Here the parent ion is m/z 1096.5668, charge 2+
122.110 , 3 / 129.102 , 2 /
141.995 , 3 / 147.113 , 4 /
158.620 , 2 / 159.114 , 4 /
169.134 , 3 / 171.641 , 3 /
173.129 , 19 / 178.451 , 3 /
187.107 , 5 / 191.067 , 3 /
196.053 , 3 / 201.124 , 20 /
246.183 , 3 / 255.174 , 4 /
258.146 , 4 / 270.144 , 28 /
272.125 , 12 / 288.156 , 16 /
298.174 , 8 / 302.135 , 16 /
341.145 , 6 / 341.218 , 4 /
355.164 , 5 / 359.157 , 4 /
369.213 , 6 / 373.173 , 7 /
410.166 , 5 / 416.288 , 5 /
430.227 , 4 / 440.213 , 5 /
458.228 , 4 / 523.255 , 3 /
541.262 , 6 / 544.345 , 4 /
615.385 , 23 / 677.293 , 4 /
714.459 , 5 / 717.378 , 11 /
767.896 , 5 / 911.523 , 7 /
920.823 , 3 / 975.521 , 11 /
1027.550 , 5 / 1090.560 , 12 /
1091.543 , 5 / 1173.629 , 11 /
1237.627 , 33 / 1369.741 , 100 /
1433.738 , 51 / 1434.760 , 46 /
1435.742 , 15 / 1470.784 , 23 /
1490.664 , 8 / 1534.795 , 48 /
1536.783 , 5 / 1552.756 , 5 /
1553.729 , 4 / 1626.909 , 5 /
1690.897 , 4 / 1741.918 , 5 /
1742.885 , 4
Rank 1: SISVDGVTPVFDNM[Oxidation]VAQGLVK
Assignment confidence: secure, 99%
Molecular formula: C96H158N24O32S | Precursor mass error: -0.2 ppm | Bond coverage: 14 of 20 | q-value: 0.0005 | Neutral mass: 2191.119 Da | Residues the ladder does not order: S1-I2, V4-D5, G6-V7, P9-V10, N13-M14, G18-L19
Fragment annotation: {"129.10": "y1-H2O", "147.11": "y1", "159.11": "internal SV-CO", "173.13": "a2", "187.11": "internal SV", "201.12": "b2", "246.18": "y2", "258.15": "internal GVT", "270.14": "b3-H2O", "272.13": "internal VDG", "288.16": "b3", "302.14": "internal SVD", "359.16": "internal SVDG", "369.21": "b4-H2O", "373.17": "internal DGVT", "416.29": "y4", "541.26": "b6-H2O", "544.35": "y5", "615.39": "y6", "714.46": "y7", "717.38": "y13 2+", "767.90": "y14 2+", "975.52": "y9", "1090.56": "y10", "1173.63": "y11-CH4SO", "1237.63": "y11", "1433.74": "y13", "1534.80": "y14", "1690.90": "y16", "1741.92": "y17-CH4SO"}

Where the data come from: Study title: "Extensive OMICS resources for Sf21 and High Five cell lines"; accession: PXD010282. The study covers Spodoptera frugiperda and Trichoplusia ni. Cleaved with trypsin. Charge deconvolution was applied to those fragments whose charge was readable.